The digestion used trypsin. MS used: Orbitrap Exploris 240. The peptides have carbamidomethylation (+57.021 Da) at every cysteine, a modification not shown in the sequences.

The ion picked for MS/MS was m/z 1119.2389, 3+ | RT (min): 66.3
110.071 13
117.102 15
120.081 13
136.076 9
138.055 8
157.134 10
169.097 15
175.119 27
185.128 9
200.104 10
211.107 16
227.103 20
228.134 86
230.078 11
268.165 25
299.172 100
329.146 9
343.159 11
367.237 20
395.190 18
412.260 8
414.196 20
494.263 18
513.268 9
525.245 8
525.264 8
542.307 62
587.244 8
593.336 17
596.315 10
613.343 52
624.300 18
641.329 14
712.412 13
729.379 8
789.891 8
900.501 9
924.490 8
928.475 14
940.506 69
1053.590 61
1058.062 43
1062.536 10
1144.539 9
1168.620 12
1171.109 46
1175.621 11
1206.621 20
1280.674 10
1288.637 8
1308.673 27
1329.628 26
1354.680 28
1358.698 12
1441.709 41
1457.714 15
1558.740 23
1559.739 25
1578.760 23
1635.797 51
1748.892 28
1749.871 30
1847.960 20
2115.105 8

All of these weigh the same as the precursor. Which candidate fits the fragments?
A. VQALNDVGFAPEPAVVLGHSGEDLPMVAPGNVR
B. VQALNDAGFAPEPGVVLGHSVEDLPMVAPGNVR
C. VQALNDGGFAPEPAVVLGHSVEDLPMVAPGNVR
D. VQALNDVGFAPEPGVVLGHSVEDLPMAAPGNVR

A = VQALNDVGFAPEPAVVLGHSGEDLPMVAPGNVR. The counts of b and y ions that match are 24 for A, 11 for B, 11 for C and 12 for D.

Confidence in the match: 0.99
Ions assigned:
m/z 110.071: imm(H)
m/z 120.081: imm(F)
m/z 157.134: internal-AL-28
m/z 169.097: internal-AP
m/z 175.119: y1
m/z 185.128: internal-AL
m/z 200.104: internal-QA
m/z 211.107: b2-17
m/z 227.103: internal-PE
m/z 228.134: b2
m/z 230.078: internal-ND
m/z 268.165: internal-PAV
m/z 299.172: b3
m/z 329.146: internal-NDV
m/z 343.159: internal-LND
m/z 367.237: internal-PAVV
m/z 395.190: internal-APEP
m/z 412.260: b4
m/z 494.263: internal-PEPAV
m/z 542.307: y5
m/z 596.315: y6-17
m/z 613.343: y6
m/z 624.300: b6-17
m/z 641.329: b6
m/z 712.412: y7
m/z 789.891: y15^2
m/z 924.490: y18^2
m/z 940.506: y9
m/z 1053.590: y10
m/z 1058.062: y21^2
m/z 1168.620: y11
m/z 1171.109: y23^2
m/z 1206.621: y24^2
m/z 1308.673: y26^2
m/z 1354.680: y13
m/z 1441.709: y14
m/z 1578.760: y15
m/z 1635.797: y16
m/z 1748.892: y17
m/z 1847.960: y18
m/z 2115.105: y21
Looks chimeric with: DM[+15.9949]GEMVTQGQTDAQYMFLR (2+), giving y5 729.379, y7 928.475, y11 1329.628, y13 1558.740